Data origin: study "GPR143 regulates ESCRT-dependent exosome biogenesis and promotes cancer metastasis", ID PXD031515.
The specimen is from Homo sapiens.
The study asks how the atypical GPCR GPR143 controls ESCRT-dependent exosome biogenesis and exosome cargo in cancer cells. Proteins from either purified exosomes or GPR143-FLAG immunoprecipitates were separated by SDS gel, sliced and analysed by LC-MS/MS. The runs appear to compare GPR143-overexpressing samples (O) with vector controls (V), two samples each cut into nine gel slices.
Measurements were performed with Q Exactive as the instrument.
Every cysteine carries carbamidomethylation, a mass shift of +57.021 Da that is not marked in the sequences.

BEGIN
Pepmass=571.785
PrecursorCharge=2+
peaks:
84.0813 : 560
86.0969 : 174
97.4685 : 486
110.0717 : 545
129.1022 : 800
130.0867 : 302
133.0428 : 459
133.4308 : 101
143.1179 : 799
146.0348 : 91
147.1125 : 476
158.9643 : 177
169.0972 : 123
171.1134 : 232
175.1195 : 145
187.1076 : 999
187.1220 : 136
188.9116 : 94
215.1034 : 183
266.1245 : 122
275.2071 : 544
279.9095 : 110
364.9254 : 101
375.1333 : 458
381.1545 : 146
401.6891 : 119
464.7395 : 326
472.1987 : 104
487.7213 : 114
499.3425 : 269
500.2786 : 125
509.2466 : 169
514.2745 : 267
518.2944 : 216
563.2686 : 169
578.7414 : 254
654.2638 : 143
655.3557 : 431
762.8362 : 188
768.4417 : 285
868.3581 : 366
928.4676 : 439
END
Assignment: DVCIHQDKK (confidence 99%)
Theoretical neutral mass: 1141.5550 Da
Matched intensity: 69%
Bond coverage: 7 of 8
Species: Homo sapiens
Neutral mass: 1141.555 Da
Order not fixed by the main ion series: Q6-D7
Ion assignments: a2 = 187.1076; y1-H2O = 129.1022; imm(K-NH3) = 84.0813; imm(H) = 110.0717; y2 = 275.2071; y1 = 147.1125; imm(C(cam)) = 133.0428; b3 = 375.1333; y7 = 928.4676; y5 = 655.3557; b7 = 868.3581; y7²⁺ = 464.7395; y1-NH3 = 130.0867; y6 = 768.4417; y8²⁺ = 514.2745; y4 = 518.2944; b2 = 215.1034; imm(L/I) = 86.0969; p-NH3²⁺ = 563.2686; internal HQDK = 509.2466; internal HQD = 381.1545; y4-H2O = 500.2786; internal HQ = 266.1245